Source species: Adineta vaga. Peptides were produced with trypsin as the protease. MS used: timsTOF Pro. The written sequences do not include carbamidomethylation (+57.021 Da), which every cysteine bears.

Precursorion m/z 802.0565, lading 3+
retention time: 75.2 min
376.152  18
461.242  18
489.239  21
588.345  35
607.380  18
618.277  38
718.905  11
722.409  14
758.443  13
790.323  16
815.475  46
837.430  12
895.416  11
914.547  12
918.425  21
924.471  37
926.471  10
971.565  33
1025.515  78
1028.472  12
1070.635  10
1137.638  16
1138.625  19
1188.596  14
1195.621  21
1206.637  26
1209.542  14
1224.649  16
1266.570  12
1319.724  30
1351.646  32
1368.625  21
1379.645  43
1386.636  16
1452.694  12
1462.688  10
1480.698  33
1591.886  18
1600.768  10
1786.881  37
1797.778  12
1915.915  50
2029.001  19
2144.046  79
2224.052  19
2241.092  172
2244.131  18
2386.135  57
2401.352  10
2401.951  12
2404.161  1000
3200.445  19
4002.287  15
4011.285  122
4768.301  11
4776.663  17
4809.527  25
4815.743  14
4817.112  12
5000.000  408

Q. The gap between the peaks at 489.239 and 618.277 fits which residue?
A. The residue matching the gap of 129.038 is glutamate (E), residue mass 129.043.

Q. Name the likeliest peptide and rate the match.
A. YPDIEGDKQYGITSDDLFSLK - very strong

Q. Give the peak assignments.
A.
  607.38 y(5)
  722.41 y(6)
  837.43 y(7)
  924.47 y(8)
  1025.52 y(9)
  1195.62 y(11)
  1786.88 y(16)
  1915.92 y(17)
  2029.00 y(18)
  2144.05 y(19)
  2241.09 y(20)
  376.15 b(3)
  489.24 b(4)
  618.28 b(5)
  790.32 b(7)
  918.43 b(8)
  1209.54 b(10)
  1266.57 b(11)
  1379.65 b(12)
  1480.70 b(13)
  1797.78 b(16)
  2224.05 y(20)-NH3
  1028.47 b(9)-H2O
  1462.69 b(13)-H2O
  461.24 a(4)
  1351.65 a(12)
  1452.69 a(13)
  2404.16 parent

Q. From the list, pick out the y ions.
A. y5, y6, y7, y8, y9, y11, y16, y17, y18, y19 and y20.